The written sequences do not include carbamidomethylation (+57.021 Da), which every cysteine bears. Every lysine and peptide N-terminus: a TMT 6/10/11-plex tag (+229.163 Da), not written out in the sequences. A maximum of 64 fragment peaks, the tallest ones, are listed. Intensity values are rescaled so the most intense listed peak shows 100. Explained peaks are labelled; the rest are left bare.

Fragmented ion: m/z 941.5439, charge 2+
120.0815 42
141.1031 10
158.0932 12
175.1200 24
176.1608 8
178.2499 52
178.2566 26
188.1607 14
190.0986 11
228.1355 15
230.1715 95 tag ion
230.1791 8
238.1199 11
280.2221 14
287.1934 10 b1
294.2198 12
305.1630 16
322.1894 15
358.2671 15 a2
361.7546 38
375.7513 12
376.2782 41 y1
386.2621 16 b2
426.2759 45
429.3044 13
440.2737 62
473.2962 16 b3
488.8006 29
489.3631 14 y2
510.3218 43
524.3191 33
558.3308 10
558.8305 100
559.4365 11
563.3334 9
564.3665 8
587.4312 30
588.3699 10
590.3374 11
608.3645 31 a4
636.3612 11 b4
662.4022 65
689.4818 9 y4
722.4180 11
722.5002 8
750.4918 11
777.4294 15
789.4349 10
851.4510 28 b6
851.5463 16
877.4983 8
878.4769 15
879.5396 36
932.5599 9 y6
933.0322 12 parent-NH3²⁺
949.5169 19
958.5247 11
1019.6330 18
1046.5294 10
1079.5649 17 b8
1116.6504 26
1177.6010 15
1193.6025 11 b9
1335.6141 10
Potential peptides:
1. GVSYSQVENSLLK 99%
Modified residues: only the fixed ones
Chemical formula: C78[13C]8H142N18[15N]2O26
Theoretical neutral mass: 1881.0613 Da
Error: +6.3 ppm
Cleavages seen: 10 of 12
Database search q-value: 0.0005
From protein: Ribonuclease P protein component (rnpA, B8G0L6)
Taxon: Desulfitobacterium hafniense
Order taken from the database: S5-Q6, S10-L11

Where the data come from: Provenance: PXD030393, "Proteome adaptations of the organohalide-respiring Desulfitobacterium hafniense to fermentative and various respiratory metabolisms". Sample species: Desulfitobacterium hafniense DCB-2. Digestion protease: trypsin. The measurements used Orbitrap Fusion Lumos as the mass spectrometer and HCD for fragmentation.